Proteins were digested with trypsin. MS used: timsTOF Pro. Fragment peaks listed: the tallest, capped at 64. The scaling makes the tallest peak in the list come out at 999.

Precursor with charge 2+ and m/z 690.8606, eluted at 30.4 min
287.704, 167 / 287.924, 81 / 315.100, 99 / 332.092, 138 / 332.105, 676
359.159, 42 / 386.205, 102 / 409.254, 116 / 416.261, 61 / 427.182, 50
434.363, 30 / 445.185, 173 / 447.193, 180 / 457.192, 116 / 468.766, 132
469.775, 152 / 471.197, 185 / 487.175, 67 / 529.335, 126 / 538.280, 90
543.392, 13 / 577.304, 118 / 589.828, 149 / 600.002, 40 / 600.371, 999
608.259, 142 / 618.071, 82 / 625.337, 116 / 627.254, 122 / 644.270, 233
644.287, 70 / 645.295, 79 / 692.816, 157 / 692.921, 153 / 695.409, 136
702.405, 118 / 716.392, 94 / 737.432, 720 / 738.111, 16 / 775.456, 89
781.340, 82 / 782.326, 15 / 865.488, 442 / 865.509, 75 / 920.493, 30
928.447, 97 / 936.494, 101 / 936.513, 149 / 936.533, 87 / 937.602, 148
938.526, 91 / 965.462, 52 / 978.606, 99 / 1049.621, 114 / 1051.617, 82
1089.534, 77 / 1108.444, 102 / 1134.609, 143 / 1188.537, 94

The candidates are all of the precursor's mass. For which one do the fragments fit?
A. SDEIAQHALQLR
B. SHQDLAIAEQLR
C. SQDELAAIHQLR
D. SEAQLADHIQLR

A, that is, SDEIAQHALQLR. Match counts for b and y ions: 14 for A, 2 for B, 4 for C and 3 for D.

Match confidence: 99%
Fragment assignments: 332.11 is b3 | 416.26 is y3 | 427.18 is b4-H2O | 445.19 is b4 | 468.77 is y8^2+ | 529.34 is y4 | 589.83 is y10^2+ | 600.37 is y5 | 627.25 is b6-NH3 | 644.29 is b6 | 737.43 is y6 | 781.34 is b7 | 865.51 is y7 | 936.53 is y8 | 965.46 is b9 | 1049.62 is y9